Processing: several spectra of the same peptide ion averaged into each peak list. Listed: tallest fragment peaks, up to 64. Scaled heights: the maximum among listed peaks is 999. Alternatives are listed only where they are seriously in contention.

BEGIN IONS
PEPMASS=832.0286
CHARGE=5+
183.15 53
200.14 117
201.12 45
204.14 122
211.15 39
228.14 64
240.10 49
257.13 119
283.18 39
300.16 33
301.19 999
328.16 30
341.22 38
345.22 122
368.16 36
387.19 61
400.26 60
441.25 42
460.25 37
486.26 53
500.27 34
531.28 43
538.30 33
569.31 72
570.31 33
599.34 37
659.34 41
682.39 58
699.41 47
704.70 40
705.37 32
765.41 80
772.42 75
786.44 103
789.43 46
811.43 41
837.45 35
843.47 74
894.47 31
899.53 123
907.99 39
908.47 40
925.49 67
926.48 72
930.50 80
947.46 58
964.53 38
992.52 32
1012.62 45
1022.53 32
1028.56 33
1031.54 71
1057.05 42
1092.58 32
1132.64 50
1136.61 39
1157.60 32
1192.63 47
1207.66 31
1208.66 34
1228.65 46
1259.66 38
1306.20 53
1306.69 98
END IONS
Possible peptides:
* NIILAAHTTHDHIVHFYQ(+0.98)LSALDWVDITSALQADPTK (confidence 60%)
* N(+0.98)IILAAHTTHDHIVHFYQLSALDWVDITSALQADPTK (confidence 30%)
The peaks do not settle the modification site.
Source protein: Hydrogenase-2 large chain (hybC, P0ACE0); Location: 93-129
Ion assignments for the first candidate:
- 345.22: y3
- 460.25: y4
- 531.28: y5
- 659.34: y6
- 772.42: y7
- 843.47: y8
- 930.50: y9
- 1031.54: y10
- 1259.66: y12
- 1022.53: y19 2+
- 228.14: b2
- 341.22: b3
- 837.45: b15 2+
- 992.52: b17 2+
- 1057.05: b18 2+
- 1192.63: b21 2+
- 1306.69: b23 2+
- 200.14: a2
- 300.16: int(ALD)
- 387.19: int(SALD)

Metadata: organism=Escherichia coli. Dissociation method: HCD.